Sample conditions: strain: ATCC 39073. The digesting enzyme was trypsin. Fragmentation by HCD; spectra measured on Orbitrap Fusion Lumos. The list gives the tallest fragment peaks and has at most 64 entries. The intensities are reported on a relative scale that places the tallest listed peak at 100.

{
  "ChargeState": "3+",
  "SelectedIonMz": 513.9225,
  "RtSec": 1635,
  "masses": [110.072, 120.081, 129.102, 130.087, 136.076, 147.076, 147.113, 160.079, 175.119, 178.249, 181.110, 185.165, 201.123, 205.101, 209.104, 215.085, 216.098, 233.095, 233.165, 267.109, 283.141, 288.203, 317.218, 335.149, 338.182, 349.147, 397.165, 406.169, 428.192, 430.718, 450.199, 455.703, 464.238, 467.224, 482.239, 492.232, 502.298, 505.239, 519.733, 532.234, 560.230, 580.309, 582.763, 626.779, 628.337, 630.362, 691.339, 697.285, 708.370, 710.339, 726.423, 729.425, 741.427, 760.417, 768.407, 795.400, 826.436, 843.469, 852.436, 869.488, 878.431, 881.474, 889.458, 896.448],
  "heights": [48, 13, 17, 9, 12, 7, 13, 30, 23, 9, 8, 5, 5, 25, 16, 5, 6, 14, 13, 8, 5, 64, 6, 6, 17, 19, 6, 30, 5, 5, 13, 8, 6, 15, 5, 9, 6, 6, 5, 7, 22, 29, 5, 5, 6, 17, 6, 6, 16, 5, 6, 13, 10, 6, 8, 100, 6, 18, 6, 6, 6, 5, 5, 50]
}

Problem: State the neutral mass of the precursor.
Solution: Computed: 1538.746 Da. Method: (m/z − 1.00728) × 3.

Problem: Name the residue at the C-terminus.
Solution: Arginine, R.

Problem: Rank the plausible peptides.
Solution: HAGMYHNVQVDIR [0.99]

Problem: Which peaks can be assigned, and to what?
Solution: y2 288.203 | imm(H) 110.072 | b7 2+ 406.169 | y1 175.119 | b5 560.230 | b6 2+ 349.147 | y7 843.469 | y5 630.362 | b2 209.104 | y6 729.425 | imm(Y) 136.076 | b8 2+ 455.703 | a2 181.110 | a5 532.234 | b4 397.165 | y7-NH3 826.436 | b6 697.285 | y4 502.298 | b11 2+ 626.779 | b9 2+ 519.733

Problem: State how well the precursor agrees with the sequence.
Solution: Taking 513.9210 as the calculated m/z, the error equals +2.9 ppm.